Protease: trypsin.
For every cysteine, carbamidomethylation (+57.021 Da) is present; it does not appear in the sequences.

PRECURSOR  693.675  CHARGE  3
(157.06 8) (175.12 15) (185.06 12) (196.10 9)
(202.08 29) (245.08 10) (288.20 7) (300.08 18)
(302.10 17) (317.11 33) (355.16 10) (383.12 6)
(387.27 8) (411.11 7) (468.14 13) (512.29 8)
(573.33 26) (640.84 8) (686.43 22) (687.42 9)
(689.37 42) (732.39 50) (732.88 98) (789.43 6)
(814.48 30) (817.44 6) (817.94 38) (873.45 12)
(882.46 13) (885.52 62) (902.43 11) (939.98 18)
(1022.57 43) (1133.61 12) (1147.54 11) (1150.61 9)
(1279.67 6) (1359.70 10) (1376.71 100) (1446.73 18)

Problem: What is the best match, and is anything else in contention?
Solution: SNDEGISPEQHAQLGEVLR 0.99

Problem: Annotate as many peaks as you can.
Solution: y1 175.12, y2 288.20, y3 387.27, y5 573.33, y6 686.43, y7 814.48, y8 885.52, y9 1022.57, y10 1150.61, y11 1279.67, y12 1376.71, y13(2+) 732.39, y15(2+) 817.44, b2 202.08, b3 317.11, y10-NH3 1133.61, y12-NH3 1359.70, y13-NH3 1446.73, y16-NH3(2+) 873.45, b2-NH3 185.06, b3-NH3 300.08, int. DE 245.08, int. DEG 302.10, int. PEQ 355.16

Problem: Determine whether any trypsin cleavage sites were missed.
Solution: No site was missed.

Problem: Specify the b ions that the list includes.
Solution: b2 and b3.

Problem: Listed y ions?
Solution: y1, y2, y3, y5, y6, y7, y8, y9, y10, y11, y12, y13 and y15.